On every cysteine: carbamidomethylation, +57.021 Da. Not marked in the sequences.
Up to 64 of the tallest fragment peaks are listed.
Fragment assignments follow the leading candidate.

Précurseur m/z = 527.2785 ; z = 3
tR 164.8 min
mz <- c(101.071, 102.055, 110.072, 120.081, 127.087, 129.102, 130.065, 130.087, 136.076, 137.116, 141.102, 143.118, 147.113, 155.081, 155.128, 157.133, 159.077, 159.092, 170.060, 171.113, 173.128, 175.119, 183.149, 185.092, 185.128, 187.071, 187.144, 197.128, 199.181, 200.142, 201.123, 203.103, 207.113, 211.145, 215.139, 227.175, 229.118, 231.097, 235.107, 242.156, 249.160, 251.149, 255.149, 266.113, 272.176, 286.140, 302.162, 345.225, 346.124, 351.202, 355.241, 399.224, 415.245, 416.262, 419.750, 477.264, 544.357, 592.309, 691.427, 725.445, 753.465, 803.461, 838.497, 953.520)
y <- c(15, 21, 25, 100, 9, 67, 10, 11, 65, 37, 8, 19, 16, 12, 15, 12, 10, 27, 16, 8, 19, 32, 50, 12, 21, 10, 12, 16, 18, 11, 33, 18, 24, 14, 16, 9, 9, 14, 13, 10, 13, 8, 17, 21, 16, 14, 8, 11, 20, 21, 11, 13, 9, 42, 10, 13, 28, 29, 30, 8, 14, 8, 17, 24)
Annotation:
175.119,y1 +R
345.225,y3 +LG
416.262,y4 +A
544.357,y5 +K
691.427,y6 +F
838.497,y7 +F
419.750,y7^2+
953.520,y8 +D
477.264,y8^2+
592.309,y10^2+ +TE
187.071,b2 +EG
266.113,b3-18
102.055,a1
159.077,a2
346.124,TED internal
120.081,imm F
Possible peptides:
* EGPITEDFFKALGR - 99%
Molecular formula: C72H110N18O22
Mass error: +6.0 ppm
Bond coverage: 9 of 13
Observed mass: 1578.814 Da
Order taken from the database: E1-G2, P3-I4, T5-E6, L12-G13

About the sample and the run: Sample: Homo sapiens. Recorded for this sample: material: breast tumour tissue (FFPE) spiked with super-SILAC mix. Cleaved with trypsin. Fragmentation by HCD.